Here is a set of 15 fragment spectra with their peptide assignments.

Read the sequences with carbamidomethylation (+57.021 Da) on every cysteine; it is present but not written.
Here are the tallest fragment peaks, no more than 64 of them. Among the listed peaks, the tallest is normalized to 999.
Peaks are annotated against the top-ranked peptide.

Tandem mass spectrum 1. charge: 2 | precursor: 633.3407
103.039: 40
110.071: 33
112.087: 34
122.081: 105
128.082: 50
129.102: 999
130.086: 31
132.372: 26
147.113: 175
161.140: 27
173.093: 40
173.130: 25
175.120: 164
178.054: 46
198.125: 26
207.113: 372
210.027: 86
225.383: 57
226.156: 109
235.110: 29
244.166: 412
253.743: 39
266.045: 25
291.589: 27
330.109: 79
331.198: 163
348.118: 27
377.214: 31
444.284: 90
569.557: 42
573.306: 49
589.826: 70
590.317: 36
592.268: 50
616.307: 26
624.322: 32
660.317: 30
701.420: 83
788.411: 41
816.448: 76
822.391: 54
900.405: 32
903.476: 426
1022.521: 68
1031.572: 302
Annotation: 147.113 = y1+, 244.166 = y2+, 331.198 = y3+, 444.284 = y4+, 701.420 = y6+, 816.448 = y7+, 903.476 = y8+, 1031.572 = y9+, 589.826 = y10++, 235.110 = b2+, 822.391 = b7+, 1022.521 = b9+, 129.102 = y1-H2O+, 130.086 = y1-NH3+, 226.156 = y2-H2O+, 207.113 = a2+
Possible identities:
1. SFKSDKEISPK | 99%
Modifications: none; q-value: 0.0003; Residues the ladder does not order: K6-E7

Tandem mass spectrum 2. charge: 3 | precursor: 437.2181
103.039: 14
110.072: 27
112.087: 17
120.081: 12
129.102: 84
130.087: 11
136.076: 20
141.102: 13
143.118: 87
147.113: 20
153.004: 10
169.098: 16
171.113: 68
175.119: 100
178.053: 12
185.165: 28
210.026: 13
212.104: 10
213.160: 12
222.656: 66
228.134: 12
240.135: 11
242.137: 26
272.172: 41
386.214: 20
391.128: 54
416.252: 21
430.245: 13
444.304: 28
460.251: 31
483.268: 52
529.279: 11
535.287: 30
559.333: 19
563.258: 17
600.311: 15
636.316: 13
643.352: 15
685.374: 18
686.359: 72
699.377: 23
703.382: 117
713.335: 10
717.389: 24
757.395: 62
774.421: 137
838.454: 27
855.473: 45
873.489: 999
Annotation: 175.119 = y1+, 272.172 = y2+, 386.214 = y3+, 483.268 = y4+, 242.137 = y4++, 713.335 = b7+, 110.072 = Imm-H, 112.087 = Imm-R-NH3, 136.076 = Imm-Y
Possible identities:
1. ANLHGYGNPNPR | 90%
Modifications: none; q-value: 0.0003; Residues the ladder does not order: A1-G7

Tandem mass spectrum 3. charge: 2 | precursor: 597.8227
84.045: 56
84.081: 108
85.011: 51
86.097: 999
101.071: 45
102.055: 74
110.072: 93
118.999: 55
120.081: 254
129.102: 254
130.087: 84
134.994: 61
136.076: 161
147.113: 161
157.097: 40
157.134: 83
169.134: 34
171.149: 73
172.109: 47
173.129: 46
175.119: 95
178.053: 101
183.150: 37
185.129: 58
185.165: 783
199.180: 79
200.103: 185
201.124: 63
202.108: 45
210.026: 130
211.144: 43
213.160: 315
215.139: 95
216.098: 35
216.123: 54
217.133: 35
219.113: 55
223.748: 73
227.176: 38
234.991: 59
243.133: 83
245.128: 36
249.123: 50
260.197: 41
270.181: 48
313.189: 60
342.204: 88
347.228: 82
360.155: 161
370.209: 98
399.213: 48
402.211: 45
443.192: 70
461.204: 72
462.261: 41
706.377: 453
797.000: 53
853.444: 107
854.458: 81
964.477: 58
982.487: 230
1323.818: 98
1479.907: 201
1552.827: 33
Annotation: 147.113 = y1+, 347.228 = y3+, 462.261 = y4+, 706.377 = y6+, 853.444 = y7+, 982.487 = y8+, 213.160 = b2+, 342.204 = b3+, 129.102 = y1-H2O+, 130.087 = y1-NH3+, 964.477 = y8-H2O+, 185.165 = a2+, 173.129 = TV-CO internal, 201.124 = TV internal, 215.139 = IE-CO internal, 217.133 = FP-CO internal, 243.133 = IE internal, 245.128 = FP internal, 360.155 = PFD internal, 461.204 = PFDT internal, 84.045 = Imm-E-H2O, 84.081 = Imm-K-NH3, 86.097 = Imm-L/I, 102.055 = Imm-E, 120.081 = Imm-F
Possible identities:
1. VIEFPFDTVK | 99%
Modifications: none; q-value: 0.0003; Residues the ladder does not order: V1-I2, P5-F6, T8-V9

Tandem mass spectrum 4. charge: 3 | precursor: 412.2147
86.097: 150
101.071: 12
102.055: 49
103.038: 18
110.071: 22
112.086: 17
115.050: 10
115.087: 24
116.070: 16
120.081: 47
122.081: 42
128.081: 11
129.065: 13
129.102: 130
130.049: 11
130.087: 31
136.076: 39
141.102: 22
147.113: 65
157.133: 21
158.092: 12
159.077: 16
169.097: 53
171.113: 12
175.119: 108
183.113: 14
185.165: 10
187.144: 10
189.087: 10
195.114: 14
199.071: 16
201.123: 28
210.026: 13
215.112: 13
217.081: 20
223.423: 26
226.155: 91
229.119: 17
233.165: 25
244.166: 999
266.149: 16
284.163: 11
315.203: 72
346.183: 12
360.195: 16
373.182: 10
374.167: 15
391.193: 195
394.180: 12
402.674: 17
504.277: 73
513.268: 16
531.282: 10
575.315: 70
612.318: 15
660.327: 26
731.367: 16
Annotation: 175.119 = y1+, 391.193 = y3+, 504.277 = y4+, 575.315 = y5+, 315.203 = b3+, 531.282 = b5+, 660.327 = b6+, 731.367 = b7+, 158.092 = y1-NH3+, 373.182 = y3-H2O+, 374.167 = y3-NH3+, 513.268 = b5-H2O+, 86.097 = Imm-L/I, 102.055 = Imm-E, 112.086 = Imm-R-NH3
Possible identities:
1. KVSESEAISER | 99%
Modifications: none; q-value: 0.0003; Residues the ladder does not order: K1-S3, E4-S5, S9-E10

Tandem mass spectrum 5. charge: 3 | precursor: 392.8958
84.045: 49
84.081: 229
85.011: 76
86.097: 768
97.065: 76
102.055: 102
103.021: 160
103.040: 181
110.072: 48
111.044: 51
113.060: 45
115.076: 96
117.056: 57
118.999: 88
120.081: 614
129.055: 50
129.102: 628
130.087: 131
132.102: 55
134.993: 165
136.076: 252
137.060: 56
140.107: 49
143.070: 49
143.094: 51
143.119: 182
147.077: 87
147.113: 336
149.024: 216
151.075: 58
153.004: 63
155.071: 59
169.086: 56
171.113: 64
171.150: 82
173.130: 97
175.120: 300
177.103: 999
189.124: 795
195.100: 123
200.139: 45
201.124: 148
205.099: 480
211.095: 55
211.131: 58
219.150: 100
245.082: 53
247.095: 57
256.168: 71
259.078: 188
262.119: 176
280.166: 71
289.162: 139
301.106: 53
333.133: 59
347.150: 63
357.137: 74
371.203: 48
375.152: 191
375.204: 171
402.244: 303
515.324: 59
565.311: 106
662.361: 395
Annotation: 175.120 = y1+, 289.162 = y2+, 402.244 = y3+, 565.311 = y4+, 662.361 = y5+, 515.324 = b5+, 147.077 = a2+, 84.081 = Imm-K-NH3, 86.097 = Imm-L/I, 136.076 = Imm-Y
Possible identities:
1. SSIKVPYINR | 99%
Modifications: none; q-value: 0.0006; Residues the ladder does not order: S1-V5

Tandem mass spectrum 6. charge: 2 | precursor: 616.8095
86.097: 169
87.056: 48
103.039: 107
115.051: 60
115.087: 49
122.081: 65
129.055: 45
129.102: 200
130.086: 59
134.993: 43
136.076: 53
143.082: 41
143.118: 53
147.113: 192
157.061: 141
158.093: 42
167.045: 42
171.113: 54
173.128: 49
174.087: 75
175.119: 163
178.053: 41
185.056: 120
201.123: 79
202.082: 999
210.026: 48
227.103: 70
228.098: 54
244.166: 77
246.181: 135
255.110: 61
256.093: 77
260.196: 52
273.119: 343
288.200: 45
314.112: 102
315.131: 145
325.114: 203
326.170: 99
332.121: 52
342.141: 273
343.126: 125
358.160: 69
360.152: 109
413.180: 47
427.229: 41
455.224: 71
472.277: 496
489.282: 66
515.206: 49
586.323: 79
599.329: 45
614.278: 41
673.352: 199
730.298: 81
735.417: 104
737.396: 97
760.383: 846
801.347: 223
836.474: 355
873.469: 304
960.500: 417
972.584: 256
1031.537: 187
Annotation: 147.113 = y1+, 246.181 = y2+, 472.277 = y4+, 586.323 = y5+, 673.352 = y6+, 760.383 = y7+, 873.469 = y8+, 960.500 = y9+, 1031.537 = y10+, 202.082 = b2+, 273.119 = b3+, 360.152 = b4+, 129.102 = y1-H2O+, 130.086 = y1-NH3+, 185.056 = b2-NH3+, 255.110 = b3-H2O+, 256.093 = b3-NH3+, 342.141 = b4-H2O+, 343.126 = b4-NH3+, 455.224 = b5-H2O+, 174.087 = a2+, 173.128 = SI-CO internal, 201.123 = SI internal, 227.103 = PE internal, 326.170 = PEV internal, 86.097 = Imm-L/I, 87.056 = Imm-N
Possible identities:
1. SNASISSNPEVK | 99%
Modifications: none; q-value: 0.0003; Residues the ladder does not order: S1-N2, P9-E10

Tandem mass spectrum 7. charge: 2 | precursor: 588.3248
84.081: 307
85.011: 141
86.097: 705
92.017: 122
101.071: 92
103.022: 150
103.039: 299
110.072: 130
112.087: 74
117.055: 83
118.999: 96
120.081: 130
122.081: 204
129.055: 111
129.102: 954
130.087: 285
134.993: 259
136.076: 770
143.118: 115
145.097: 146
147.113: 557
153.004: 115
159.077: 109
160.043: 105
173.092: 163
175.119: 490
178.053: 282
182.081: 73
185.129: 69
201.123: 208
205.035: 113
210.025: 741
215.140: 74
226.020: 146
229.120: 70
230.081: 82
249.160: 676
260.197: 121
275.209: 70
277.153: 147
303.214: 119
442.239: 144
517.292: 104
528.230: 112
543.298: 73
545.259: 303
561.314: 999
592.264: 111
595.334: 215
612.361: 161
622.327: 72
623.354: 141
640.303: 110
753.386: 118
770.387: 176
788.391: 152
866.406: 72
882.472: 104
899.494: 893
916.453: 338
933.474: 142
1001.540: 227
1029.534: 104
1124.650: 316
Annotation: 147.113 = y1+, 260.197 = y2+, 517.292 = y4+, 899.494 = y7+, 277.153 = b2+, 788.391 = b6+, 916.453 = b7+, 1029.534 = b8+, 129.102 = y1-H2O+, 130.087 = y1-NH3+, 882.472 = y7-NH3+, 770.387 = b6-H2O+, 249.160 = a2+, 1001.540 = a8+, 640.303 = PREEQ internal, 753.386 = PREEQL internal, 84.081 = Imm-K-NH3, 86.097 = Imm-L/I, 101.071 = Imm-Q, 112.087 = Imm-R-NH3, 136.076 = Imm-Y
Possible identities:
1. YLPREEQLK | 99%
Modifications: none; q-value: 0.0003; Residues the ladder does not order: Y1-L2, P3-E5

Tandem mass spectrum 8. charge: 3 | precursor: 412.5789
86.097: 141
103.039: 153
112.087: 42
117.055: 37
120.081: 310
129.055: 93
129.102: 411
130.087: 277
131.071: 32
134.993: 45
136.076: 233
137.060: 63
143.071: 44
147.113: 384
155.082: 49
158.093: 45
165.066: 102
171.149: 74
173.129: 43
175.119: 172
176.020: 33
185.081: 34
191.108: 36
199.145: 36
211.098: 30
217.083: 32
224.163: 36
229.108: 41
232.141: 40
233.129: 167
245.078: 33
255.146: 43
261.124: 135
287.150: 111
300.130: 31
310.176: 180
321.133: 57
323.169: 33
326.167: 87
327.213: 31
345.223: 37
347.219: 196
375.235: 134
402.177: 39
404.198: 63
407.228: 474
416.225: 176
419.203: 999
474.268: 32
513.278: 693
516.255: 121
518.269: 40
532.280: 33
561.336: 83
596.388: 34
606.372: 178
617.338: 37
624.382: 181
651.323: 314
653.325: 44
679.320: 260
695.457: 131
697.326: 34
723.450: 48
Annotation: 175.119 = y1+, 416.225 = y4+, 513.278 = y5+, 327.213 = b3+, 624.382 = b6+, 723.450 = b7+, 158.093 = y1-NH3+, 255.146 = y2-NH3+, 606.372 = b6-H2O+, 474.268 = b10-NH3++, 596.388 = a6+, 695.457 = a7+, 86.097 = Imm-L/I, 112.087 = Imm-R-NH3
Possible identities:
1. VARPLSVPGSPR | 90%
Modifications: none; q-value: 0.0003; Residues the ladder does not order: V1-R3, P4-S6, G9-P11

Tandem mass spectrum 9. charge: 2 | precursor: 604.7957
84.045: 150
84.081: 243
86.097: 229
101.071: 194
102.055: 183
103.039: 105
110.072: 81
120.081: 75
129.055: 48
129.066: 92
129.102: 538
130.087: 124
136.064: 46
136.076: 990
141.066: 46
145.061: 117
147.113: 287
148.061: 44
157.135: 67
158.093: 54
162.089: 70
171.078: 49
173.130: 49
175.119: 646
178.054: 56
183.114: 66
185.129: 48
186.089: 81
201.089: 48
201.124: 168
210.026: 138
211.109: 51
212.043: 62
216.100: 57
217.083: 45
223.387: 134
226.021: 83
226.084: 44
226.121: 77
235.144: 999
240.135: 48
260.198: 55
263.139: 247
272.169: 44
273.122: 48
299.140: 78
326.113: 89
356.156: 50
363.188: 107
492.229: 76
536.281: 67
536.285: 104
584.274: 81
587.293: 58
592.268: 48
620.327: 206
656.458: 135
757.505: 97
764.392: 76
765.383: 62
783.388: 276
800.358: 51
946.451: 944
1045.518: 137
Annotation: 147.113 = y1+, 363.188 = y3+, 492.229 = y4+, 620.327 = y5+, 783.388 = y6+, 946.451 = y7+, 1045.518 = y8+, 263.139 = b2+, 129.102 = y1-H2O+, 130.087 = y1-NH3+, 765.383 = y6-H2O+, 235.144 = a2+, 217.083 = ES internal, 584.274 = YYKE internal, 84.045 = Imm-E-H2O, 84.081 = Imm-K-NH3, 102.055 = Imm-E, 136.076 = Imm-Y
Possible identities:
1. YVYYKESEK | 99%
Modifications: none; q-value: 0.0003; Residues the ladder does not order: S7-E8

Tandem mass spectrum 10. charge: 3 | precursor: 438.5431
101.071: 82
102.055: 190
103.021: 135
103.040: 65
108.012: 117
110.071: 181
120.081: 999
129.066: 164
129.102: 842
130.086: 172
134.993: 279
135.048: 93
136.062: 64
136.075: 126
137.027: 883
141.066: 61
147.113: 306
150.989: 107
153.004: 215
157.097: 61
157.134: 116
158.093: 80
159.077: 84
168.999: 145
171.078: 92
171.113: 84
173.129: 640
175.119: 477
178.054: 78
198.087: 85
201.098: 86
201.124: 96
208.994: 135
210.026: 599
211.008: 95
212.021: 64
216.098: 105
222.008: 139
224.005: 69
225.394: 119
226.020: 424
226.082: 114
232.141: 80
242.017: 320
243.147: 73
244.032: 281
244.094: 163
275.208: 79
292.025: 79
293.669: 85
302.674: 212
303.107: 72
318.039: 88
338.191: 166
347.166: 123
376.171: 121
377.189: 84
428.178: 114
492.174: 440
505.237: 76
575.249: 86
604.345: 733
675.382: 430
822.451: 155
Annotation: 147.113 = y1+, 275.208 = y2+, 604.345 = y6+, 302.674 = y6++, 675.382 = y7+, 338.191 = y7++, 822.451 = y8+, 492.174 = b4+, 129.102 = y1-H2O+, 130.086 = y1-NH3+, 293.669 = y6-H2O++, 428.178 = b4-CH4SO+, 575.249 = b11-H2O++, 198.087 = GGT-H2O internal, 216.098 = GGT internal, 102.055 = Imm-E, 120.081 = Imm-F
Possible identities:
1. M[Oxidation]TNEFAGGTNKK | 90%
Modifications: oxidation on M1; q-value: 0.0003; Residues the ladder does not order: M1-E4, G7-N10

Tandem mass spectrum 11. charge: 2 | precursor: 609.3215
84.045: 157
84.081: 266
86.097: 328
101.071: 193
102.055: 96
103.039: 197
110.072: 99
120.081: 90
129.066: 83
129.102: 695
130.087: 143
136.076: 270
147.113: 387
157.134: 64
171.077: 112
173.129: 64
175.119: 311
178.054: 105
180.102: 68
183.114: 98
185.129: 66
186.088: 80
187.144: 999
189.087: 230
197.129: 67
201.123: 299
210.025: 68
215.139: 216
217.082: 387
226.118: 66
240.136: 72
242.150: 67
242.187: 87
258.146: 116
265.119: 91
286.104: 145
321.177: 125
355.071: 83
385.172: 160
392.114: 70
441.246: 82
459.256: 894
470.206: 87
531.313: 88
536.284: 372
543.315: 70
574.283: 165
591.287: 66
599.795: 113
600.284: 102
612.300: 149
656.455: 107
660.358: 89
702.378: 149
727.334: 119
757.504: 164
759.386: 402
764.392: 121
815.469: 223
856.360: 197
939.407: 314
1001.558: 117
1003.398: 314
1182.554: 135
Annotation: 147.113 = y1+, 459.256 = y4+, 574.283 = y5+, 702.378 = y6+, 815.469 = y7+, 1001.558 = y9+, 217.082 = b2+, 759.386 = b7+, 129.102 = y1-H2O+, 130.087 = y1-NH3+, 258.146 = y2-NH3+, 441.246 = y4-H2O+, 286.104 = b3-H2O+, 385.172 = b4-H2O+, 189.087 = a2+, 84.045 = Imm-E-H2O, 84.081 = Imm-K-NH3, 86.097 = Imm-L/I, 101.071 = Imm-Q, 102.055 = Imm-E
Possible identities:
1. SESVLKDPSQK | 99%
Modifications: none; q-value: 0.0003; Residues the ladder does not order: S1-E2, S3-V4, P8-Q10

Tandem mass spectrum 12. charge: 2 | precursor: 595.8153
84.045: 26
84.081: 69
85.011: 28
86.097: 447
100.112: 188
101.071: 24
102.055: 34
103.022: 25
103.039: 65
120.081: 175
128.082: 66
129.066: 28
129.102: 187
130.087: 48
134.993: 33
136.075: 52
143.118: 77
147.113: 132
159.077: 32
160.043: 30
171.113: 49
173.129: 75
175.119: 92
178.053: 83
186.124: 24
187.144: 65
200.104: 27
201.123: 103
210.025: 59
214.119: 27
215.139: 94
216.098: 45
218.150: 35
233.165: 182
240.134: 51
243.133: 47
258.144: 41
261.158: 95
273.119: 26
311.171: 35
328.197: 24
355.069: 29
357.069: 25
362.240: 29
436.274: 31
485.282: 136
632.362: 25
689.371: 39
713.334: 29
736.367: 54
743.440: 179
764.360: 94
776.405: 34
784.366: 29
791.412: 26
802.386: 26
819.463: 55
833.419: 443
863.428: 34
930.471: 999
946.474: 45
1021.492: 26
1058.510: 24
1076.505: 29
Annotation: 147.113 = y1+, 218.150 = y2+, 736.367 = y7+, 833.419 = y8+, 930.471 = y9+, 261.158 = b2+, 129.102 = y1-H2O+, 130.087 = y1-NH3+, 201.123 = y2-NH3+, 233.165 = a2+, 84.081 = Imm-K-NH3, 86.097 = Imm-L/I, 120.081 = Imm-F
Possible identities:
1. IFPPGCTVTAK | 99%
Modifications: only the fixed ones; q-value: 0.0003; Residues the ladder does not order: I1-F2, G5-T9

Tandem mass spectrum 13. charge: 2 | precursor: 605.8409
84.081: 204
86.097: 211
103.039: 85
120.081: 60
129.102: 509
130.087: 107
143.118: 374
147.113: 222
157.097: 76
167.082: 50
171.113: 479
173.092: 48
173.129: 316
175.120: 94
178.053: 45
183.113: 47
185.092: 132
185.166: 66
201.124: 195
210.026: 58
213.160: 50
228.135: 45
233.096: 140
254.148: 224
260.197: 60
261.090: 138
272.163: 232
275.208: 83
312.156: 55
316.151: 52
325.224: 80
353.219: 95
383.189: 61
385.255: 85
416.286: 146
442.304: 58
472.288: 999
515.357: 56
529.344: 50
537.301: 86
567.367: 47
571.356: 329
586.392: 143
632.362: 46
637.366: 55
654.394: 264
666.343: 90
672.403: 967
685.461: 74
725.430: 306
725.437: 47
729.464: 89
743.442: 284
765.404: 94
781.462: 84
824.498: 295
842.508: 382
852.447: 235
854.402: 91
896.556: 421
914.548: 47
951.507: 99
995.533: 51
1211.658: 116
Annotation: 147.113 = y1+, 260.197 = y2+, 632.362 = y6+, 995.533 = y9+, 129.102 = y1-H2O+, 130.087 = y1-NH3+, 84.081 = Imm-K-NH3, 86.097 = Imm-L/I
Possible identities:
1. KSSYITVDGIK | 90%
Modifications: none; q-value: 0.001; Residues the ladder does not order: K1-S2, S3-I5, T6-G9

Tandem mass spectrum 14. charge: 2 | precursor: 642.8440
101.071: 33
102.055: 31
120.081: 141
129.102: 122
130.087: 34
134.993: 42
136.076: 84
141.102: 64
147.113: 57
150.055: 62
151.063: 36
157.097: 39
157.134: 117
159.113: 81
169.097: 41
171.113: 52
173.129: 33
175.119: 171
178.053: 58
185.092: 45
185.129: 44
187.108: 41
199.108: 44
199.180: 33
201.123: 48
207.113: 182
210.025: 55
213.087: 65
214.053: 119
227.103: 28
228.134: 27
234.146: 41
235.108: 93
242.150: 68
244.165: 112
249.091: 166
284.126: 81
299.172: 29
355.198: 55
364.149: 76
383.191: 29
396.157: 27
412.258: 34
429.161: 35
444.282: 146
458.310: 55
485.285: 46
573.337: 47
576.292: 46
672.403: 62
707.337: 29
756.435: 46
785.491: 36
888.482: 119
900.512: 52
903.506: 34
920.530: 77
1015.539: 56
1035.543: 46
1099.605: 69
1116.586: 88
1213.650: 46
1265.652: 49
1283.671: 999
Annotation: 175.119 = y1+, 458.310 = y4+, 573.337 = y5+, 672.403 = y6+, 785.491 = y7+, 900.512 = y8+, 1015.539 = y9+, 1116.586 = y10+, 1213.650 = y11+, 169.097 = b2+, 141.102 = a2+, 242.150 = a3+
Possible identities:
1. APTDDIVDAVIR | 99%
Modifications: none; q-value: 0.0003; Residues the ladder does not order: A9-I11

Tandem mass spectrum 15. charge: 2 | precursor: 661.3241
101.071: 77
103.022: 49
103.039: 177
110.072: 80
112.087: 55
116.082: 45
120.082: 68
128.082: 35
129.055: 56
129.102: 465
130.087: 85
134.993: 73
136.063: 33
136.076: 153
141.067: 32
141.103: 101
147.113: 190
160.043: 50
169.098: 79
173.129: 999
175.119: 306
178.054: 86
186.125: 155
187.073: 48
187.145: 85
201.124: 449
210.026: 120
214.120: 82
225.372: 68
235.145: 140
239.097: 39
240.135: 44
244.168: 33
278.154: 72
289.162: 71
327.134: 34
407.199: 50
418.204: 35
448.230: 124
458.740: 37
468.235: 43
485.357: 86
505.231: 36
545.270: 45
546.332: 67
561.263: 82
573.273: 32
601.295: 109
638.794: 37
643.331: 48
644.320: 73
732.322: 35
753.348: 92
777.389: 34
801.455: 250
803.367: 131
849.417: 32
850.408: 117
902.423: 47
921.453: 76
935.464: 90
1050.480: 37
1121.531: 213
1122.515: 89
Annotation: 147.113 = y1+, 278.154 = y2+, 407.199 = y3+, 777.389 = y6+, 935.464 = y8+, 468.235 = y8++, 1050.480 = y9+, 1121.531 = y10+, 561.263 = y10++, 201.124 = b2+, 129.102 = y1-H2O+, 130.087 = y1-NH3+, 173.129 = a2+, 244.168 = a3+, 101.071 = Imm-Q
Possible identities:
1. SIADSAQNKEMK | 99%
Modifications: none; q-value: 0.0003; Residues the ladder does not order: S1-I2, S5-A6, Q7-K9

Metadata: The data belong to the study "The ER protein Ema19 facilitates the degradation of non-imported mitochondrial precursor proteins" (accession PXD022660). The study's record names Chlamydomonas reinhardtii and Saccharomyces cerevisiae. Digestion protease: trypsin. The instrument in this experiment was Q Exactive HF. Multiply charged fragments may be listed at their singly charged m/z, since the data were charge-deconvoluted.